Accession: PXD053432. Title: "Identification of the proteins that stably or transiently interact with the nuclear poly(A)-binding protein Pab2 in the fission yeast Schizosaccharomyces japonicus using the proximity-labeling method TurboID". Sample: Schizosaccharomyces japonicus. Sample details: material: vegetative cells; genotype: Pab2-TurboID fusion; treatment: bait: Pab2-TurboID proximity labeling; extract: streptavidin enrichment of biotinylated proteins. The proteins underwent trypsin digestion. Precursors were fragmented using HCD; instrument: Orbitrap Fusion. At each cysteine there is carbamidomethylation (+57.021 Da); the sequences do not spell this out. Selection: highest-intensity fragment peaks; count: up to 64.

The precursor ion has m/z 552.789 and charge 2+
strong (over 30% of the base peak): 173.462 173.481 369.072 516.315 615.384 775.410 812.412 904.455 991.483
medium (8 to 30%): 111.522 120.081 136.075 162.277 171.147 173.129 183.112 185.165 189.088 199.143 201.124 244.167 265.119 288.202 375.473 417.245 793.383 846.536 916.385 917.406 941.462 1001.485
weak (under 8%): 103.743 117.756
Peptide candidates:
#1 LSECVVELR [very high, 99%]
Molecular formula: C46H81N13O16S; Calculated monoisotopic mass: 1103.5645 Da; Matched intensity: 51%; Cleavages seen: 7 of 8; Neutral mass: 1103.563 Da
Marked peaks: y2 288.202; y3 417.245; y4 516.315; y5 615.384; y6 775.410; y7 904.455; y8 991.483; b2 201.124; b2-18 183.112; a2 173.129; internal-VV-28 171.147; internal-VV 199.143